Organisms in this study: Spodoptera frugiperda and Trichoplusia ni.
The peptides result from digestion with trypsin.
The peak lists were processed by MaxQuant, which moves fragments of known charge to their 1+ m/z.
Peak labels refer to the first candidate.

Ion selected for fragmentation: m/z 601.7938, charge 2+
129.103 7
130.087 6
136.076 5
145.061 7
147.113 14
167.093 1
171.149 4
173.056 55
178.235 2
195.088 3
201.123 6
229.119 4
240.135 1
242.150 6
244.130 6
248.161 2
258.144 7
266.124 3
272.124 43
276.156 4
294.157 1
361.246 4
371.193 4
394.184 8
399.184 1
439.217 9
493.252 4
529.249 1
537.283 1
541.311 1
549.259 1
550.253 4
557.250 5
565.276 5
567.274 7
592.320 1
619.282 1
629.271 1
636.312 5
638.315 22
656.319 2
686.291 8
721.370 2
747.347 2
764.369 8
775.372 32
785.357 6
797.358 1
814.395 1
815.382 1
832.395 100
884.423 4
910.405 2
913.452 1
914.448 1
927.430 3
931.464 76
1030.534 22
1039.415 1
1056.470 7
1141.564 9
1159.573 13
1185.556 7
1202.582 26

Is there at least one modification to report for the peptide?
Yes, specifically carbamylation on the N-terminus.

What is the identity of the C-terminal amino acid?
K, lysine.

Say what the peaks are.
y7+ (832.395), y8+ (931.464), b1+ (173.056), b2+ (272.124), y6+ (775.372), p+ (1202.582), y5+ (638.315), y9+ (1030.534), y1+ (147.113), y3+ (439.217), b7+ (764.369), int. GHAQ (394.184), y4+ (567.274), b9+ (1056.470), a1+ (145.061), y1-H2O+ (129.103), y2-H2O+ (258.144), y1-NH3+ (130.087), a2+ (244.130), b5+ (565.276), Imm-Y (136.076), b6+ (636.312), y2+ (276.156), y4-NH3+ (550.253), b3+ (371.193), int. GHA (266.124), b8+ (927.430), int. GH (195.088), b7-NH3+ (747.347), b8-NH3+ (910.405), y8-NH3+ (914.448), y7-H2O+ (814.395), int. VGH (294.157), y8-H2O+ (913.452), int. GH-CO (167.093)

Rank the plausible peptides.
[+43.0058]-EVVGHAQYEK
Certainty: fairly confident

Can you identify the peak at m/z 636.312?
mz=636.312; ion=b6+; description=the first 6 residues (EVVGHA), charge 1+

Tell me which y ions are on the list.
y1, y2, y3, y4, y5, y6, y7, y8 and y9.

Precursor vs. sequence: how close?
The m/z should be 601.7937 in theory, so the error is +0.2 ppm.

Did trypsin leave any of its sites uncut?
Missed cleavages: none.